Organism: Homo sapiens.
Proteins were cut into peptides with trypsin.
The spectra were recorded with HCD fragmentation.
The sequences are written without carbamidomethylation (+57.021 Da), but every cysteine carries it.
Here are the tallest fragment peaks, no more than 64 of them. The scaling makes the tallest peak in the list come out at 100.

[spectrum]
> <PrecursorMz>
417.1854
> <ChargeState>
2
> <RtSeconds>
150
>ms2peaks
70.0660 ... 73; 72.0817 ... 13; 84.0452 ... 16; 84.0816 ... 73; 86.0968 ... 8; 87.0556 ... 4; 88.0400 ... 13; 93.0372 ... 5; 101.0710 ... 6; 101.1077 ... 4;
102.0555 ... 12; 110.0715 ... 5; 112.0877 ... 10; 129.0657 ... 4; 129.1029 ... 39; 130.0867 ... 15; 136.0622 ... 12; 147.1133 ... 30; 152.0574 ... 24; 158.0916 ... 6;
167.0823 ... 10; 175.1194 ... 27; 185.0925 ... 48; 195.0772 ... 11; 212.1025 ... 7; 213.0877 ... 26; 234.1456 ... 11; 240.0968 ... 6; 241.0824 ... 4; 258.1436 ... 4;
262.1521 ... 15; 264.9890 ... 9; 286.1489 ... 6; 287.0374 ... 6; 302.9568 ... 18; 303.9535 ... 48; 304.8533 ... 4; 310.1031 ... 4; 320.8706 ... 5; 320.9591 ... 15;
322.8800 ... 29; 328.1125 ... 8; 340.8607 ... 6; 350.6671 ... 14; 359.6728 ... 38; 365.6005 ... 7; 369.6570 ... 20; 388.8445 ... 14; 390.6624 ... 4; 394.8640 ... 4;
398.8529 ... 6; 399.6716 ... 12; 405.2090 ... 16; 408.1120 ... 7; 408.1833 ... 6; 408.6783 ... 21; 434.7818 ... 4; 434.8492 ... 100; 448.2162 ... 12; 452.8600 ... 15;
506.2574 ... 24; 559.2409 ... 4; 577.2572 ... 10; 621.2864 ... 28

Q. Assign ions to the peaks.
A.
y1 147.1133
y2 234.1456
y4 405.2090
y5 506.2574
y6 621.2864
y7++ 359.6728
b2 213.0877
b3 328.1125
y1-H2O 129.1029
y1-NH3 130.0867
y7-H2O++ 350.6671
b2-H2O 195.0772
b3-H2O 310.1031
a1 88.0400
a2 185.0925
prec-H2O++ 408.1833
imm(P) 70.0660
imm(K-NH3) 84.0816
imm(N) 87.0556
imm(K) 101.1077

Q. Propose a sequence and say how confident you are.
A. DPDTGNSK
Match confidence: 0.99

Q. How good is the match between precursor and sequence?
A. That is an error of 0.0 ppm, since the calculated m/z is 417.1854.

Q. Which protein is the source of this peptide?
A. Splicing factor 3B subunit 4 (SF3B4, Q15427), residues 135 to 142.

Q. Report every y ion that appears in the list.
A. y1, y2, y4, y5, y6 and y7.